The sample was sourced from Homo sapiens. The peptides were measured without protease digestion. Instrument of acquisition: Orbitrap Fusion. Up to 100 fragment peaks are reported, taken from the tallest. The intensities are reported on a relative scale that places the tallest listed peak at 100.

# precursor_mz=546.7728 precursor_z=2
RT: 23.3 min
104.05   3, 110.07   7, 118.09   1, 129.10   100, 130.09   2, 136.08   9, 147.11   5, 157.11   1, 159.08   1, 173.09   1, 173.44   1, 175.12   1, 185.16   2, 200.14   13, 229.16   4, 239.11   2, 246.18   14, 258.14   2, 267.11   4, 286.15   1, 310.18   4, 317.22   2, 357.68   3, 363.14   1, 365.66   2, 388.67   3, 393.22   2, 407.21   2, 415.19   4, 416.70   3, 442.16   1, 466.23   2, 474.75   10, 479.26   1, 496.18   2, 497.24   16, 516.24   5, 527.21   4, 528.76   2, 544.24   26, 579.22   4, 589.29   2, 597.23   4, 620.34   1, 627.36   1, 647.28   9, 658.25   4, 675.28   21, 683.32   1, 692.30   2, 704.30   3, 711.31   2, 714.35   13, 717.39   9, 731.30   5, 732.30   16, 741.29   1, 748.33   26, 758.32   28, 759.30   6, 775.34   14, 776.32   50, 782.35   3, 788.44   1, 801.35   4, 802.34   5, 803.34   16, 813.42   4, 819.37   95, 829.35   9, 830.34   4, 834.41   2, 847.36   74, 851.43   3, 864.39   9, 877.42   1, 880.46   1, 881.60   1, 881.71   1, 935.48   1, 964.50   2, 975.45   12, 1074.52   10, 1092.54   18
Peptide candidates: {"REEEMTAKV": "99%"}
Chemical formula: C44H77N13O17S
Theoretical neutral mass: 1091.5281 Da
Cleavages seen: 7 of 8
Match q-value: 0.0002
Protein's organism: Homo sapiens
Measured neutral mass: 1091.531 Da
Stretches of unproven order: R1-E2
Assignments: y1 (118.09), y2 (246.18), y3 (317.22), b2 (286.15), b3 (415.19), b4 (544.24), b5 (675.28), b6 (776.32), b6^2 (388.67), b7 (847.36), b8 (975.45), y2-NH3 (229.16), b4-NH3 (527.21), b5-NH3 (658.25), b6-H2O (758.32), b6-NH3 (759.30), b7-H2O (829.35), b7-NH3 (830.34), a4 (516.24), a5 (647.28), a6 (748.33), a7 (819.37), prec (1092.54), Imm-M (104.05)